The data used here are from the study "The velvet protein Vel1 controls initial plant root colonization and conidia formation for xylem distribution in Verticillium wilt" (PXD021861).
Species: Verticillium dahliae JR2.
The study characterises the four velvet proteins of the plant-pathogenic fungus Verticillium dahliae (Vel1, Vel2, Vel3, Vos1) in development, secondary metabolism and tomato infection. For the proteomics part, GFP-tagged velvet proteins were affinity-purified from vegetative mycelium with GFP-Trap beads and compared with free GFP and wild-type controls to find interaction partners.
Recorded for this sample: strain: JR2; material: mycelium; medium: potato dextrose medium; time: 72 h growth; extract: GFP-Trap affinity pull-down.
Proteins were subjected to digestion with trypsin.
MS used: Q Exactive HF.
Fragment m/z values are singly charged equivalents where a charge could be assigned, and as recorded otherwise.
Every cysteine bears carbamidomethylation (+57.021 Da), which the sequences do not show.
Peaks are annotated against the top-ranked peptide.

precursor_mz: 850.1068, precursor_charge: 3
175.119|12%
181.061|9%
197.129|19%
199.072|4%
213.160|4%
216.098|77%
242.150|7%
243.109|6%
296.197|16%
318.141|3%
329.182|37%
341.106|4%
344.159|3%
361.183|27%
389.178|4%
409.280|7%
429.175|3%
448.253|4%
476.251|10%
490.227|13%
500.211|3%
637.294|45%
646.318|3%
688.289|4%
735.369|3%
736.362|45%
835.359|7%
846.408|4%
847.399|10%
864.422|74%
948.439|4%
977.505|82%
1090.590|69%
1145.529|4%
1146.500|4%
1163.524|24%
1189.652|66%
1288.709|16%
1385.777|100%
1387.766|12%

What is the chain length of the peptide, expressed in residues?
Peptide length = 23 residues.

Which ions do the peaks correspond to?
- y(1) +R, 175.119
- y(3) +GE, 361.183
- y(4) +E, 490.227
- y(5) +F, 637.294
- y(6) +V, 736.362
- y(7) +Q, 864.422
- y(8) +I, 977.505
- y(9) +L, 1090.590
- y(10) +V, 1189.652
- y(12) +PV, 1385.777
- b(2) +SQ, 216.098
- b(3) +I, 329.182
- b(4) +F, 476.251
- b(7) +STA, 735.369
- b(11), 1163.524
- y(3)-NH3, 344.159
- y(7)-H2O, 846.408
- y(7)-NH3, 847.399
- b(2)-NH3, 199.072
- b(6)-H2O, 646.318
- b(11)-H2O, 1145.529
- b(11)-NH3, 1146.500
- a(4), 448.253
- PV internal, 197.129
- VL internal, 213.160
- QI internal, 242.150
- NQ internal, 243.109
- PVV internal, 296.197
- PVVL internal, 409.280
- ADNQ internal, 429.175

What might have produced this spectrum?
SQIFSTAADNQPVVLIQVFEGER [secure, 99%]

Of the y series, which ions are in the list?
y1, y3, y4, y5, y6, y7, y8, y9, y10 and y12.